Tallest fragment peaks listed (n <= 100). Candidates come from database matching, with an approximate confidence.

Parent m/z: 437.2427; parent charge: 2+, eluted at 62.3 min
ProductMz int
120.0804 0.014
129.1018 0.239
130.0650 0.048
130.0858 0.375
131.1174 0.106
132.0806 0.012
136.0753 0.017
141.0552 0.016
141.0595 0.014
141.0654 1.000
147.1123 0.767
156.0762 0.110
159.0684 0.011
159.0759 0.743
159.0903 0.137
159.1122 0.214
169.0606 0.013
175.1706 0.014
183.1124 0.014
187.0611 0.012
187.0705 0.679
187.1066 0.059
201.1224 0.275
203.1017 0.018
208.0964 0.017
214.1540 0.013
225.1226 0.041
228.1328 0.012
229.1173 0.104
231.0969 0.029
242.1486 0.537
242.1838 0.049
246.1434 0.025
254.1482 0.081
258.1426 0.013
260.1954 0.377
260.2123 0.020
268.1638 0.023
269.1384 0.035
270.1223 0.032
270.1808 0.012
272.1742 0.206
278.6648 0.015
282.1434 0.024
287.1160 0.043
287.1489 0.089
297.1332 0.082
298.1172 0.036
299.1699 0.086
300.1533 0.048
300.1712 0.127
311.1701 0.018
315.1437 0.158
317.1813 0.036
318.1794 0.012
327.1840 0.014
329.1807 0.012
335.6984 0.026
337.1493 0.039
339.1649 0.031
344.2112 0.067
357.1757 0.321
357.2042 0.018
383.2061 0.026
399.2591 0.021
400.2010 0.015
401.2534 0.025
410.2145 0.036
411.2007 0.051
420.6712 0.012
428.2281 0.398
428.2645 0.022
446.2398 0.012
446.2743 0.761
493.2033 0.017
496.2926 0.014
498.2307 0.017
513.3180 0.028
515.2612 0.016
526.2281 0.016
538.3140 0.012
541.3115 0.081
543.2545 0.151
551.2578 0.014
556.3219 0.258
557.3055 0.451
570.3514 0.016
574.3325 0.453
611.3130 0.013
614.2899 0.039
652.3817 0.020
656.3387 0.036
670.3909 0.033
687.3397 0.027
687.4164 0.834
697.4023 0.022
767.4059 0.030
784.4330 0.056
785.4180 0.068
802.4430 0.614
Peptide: ADLQWLK
Estimated confidence: confident
Formula: C41H64N10O11
Calculated mass: 872.4756 Da
Cleavages seen: 6 of 6
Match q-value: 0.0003
Protein: Nebulin (Neb, A0A571BF58)
Protein positions: 2652-2658
Taxon: Mus musculus
Residues the ladder does not order: none
Labelled peaks: y1-H2O+ at 129.1018; y1-NH3+ at 130.0858; y1+ at 147.1123; a2+ at 159.0759; imm. W at 159.0903; b2-H2O+ at 169.0606; b2+ at 187.0705; internal-DL-CO at 201.1224; internal-LQ-CO at 214.1540; internal-DL at 229.1173; internal-LQ at 242.1486; y2-H2O+ at 242.1838; y2+ at 260.1954; internal-WL-CO at 272.1742; b3-H2O+ at 282.1434; internal-QW-CO at 287.1489; b3+ at 300.1533; internal-WL at 300.1712; internal-QW at 315.1437; y5-NH3++ at 335.6984; y5++ at 344.2112; internal-DLQ at 357.1757; internal-LQW at 428.2281; y3-H2O+ at 428.2645; y3+ at 446.2743; internal-LQWL at 541.3115; internal-DLQW at 543.2545; y4-H2O+ at 556.3219; y4-NH3+ at 557.3055; y4+ at 574.3325; b5+ at 614.2899; y5-NH3+ at 670.3909; y5+ at 687.4164; y6-H2O+ at 784.4330; y6-NH3+ at 785.4180; y6+ at 802.4430

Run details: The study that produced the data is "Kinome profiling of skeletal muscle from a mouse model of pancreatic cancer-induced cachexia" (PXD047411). The sample originates from Mus musculus. Conditions of this sample: strain: C57BL/6J; material: quadriceps muscle; extract: multiplexed kinase inhibitor bead enrichment. Digestion of the proteins employed trypsin. Spectra were acquired by HCD fragmentation; the instrument was Q Exactive HF.